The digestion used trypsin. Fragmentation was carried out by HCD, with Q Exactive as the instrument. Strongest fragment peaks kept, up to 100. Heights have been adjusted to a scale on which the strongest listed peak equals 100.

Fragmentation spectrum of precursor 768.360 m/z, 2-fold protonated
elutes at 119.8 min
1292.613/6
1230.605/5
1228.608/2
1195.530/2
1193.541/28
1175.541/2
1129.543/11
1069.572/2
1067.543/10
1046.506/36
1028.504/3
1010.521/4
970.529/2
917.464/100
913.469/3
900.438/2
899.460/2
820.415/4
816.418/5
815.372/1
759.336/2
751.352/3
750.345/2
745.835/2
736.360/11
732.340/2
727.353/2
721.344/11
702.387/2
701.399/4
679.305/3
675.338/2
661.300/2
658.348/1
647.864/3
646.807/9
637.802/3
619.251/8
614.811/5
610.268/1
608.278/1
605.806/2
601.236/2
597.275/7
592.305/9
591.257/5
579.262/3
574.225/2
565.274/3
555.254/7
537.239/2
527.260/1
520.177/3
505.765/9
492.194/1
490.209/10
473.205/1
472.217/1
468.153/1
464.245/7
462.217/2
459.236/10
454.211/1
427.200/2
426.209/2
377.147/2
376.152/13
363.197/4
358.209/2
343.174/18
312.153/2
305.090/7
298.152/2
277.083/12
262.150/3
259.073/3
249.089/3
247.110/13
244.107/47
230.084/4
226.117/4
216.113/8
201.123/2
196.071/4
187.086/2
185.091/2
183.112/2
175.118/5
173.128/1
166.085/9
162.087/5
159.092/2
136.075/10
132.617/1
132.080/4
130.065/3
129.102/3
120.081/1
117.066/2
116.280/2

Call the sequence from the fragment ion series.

The precursor's neutral mass is 1534.705 Da, given m/z 768.360 and charge 2+.

y ladder (C-terminus first), start = water + proton (19.018):
y1 175.118: +156.100 = R
y2 262.150: +87.032 = S
y3 363.197: +101.047 = T
y4 464.245: +101.048 = T
y5 592.305: +128.060 = Q
y6 721.344: +129.039 = E
y7 820.415: +99.071 = V
y8 917.464: +97.049 = P
y9 1046.506: +129.042 = E
y10 1193.541: +147.035 = M(+15.99)
y11 1292.613: +99.072 = V
From the final y ion to the full peptide (MH+): 243.10 = a gap, perhaps D + Q, or E + N, or G + W

b ions: N-terminus first, starting mass one proton (1.007):
b2 244.107: +243.100 = a gap, perhaps D + Q, or E + N, or G + W
b3 343.174: +99.067 = V
b4 490.209: +147.035 = M(+15.99)
b5 619.251: +129.042 = E
b7 815.372: +196.121 = a gap, perhaps P + V

Together the steps give [243.100]VM(+15.99)EPVEQTTSR, with each open stretch written as its mass.

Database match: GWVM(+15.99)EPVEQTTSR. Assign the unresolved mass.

243.100 = GW (calculated 243.101)
The peptide's calculated mass is 1534.709 Da.

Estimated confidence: 99%
Marked peaks:
159.092 Imm-W
175.118 y1
216.113 a2
244.107 b2
247.110 internal VM(+15.99)
249.089 internal M(+15.99)E-28
259.073 internal M(+15.99)E-18
262.150 y2
277.083 internal M(+15.99)E
343.174 b3
363.197 y3
376.152 internal VM(+15.99)E
426.209 b4-64
459.236 y8^2+
462.217 a4
464.245 y4
473.205 internal VM(+15.99)EP
490.209 b4
555.254 b5-64
565.274 y10-64^2+
591.257 a5
592.305 y5
597.275 y10^2+
601.236 b5-18
614.811 y11-64^2+
619.251 b5
637.802 y11-18^2+
646.807 y11^2+
721.344 y6
736.360 precursor-64^2+
815.372 b7
820.415 y7
899.460 y8-18
900.438 y8-17
917.464 y8
1028.504 y9-18
1046.506 y9
1129.543 y10-64
1175.541 y10-18
1193.541 y10
1228.608 y11-64
1292.613 y11